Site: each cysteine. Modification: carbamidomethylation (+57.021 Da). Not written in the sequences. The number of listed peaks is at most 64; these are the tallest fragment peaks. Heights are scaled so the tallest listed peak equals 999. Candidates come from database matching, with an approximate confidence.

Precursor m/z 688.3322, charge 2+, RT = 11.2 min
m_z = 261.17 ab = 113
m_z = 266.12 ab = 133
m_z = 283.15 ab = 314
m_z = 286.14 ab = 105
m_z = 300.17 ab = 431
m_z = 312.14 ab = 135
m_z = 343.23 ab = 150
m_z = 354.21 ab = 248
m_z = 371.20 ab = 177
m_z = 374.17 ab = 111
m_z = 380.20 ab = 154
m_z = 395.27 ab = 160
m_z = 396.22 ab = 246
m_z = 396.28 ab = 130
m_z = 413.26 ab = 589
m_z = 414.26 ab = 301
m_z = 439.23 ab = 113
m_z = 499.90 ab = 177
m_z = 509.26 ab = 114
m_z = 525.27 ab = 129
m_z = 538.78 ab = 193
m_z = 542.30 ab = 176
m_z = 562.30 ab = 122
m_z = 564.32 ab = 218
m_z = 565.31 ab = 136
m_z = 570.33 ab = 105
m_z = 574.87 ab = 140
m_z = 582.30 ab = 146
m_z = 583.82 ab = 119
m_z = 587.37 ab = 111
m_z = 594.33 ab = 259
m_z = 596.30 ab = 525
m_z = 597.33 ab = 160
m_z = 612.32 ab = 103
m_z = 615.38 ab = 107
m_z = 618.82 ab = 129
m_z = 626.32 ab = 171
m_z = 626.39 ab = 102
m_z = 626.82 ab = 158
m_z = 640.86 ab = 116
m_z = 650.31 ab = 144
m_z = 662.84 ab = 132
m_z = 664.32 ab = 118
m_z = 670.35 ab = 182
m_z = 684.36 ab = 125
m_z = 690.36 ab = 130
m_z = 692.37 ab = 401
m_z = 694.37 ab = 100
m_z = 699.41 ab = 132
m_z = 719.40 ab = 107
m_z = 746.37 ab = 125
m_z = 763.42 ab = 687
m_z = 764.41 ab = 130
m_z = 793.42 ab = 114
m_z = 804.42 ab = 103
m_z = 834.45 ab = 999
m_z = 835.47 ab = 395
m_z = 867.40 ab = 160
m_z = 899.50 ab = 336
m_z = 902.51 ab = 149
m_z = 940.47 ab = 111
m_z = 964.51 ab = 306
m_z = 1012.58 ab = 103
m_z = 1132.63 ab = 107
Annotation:
  564.32 y4
  692.37 y5 +Q
  763.42 y6 +A
  834.45 y7 +A
  538.78 y9^2 +LE
  300.17 b3 +NGQ
  413.26 b4 +L
  542.30 b5 +E
  684.36 b7 +AA
  286.14 y2-H2O
  746.37 y6-NH3
  283.15 b3-NH3
  395.27 b4-H2O
  396.22 b4-NH3
  525.27 b5-NH3
  596.30 b6-NH3
  597.33 b6-NH3+i
  764.41 y6+i
  835.47 y7+i
Possible peptides:
1) NGQLEAAQLM[+15.9949]ER (firm)
Modified residues: oxidation on M10
Molecular formula: C55H94N18O21S
Calculated mass: 1374.6562 Da
Error: -4.6 ppm
Share of listed intensity explained: 48%
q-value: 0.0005
Protein: Membrane-anchored lipid-binding protein LAM5 (LAM5, P43560)
Protein positions: 561-572

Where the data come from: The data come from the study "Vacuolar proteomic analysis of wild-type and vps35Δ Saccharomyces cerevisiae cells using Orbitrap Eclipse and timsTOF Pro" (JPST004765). organism=Saccharomyces cerevisiae. Experimental condition: strain: BY4741; material: isolated vacuoles; genotype: wild type; time: stationary phase. Digestion: trypsin. Fragment m/z values are accurate only to about 0.5.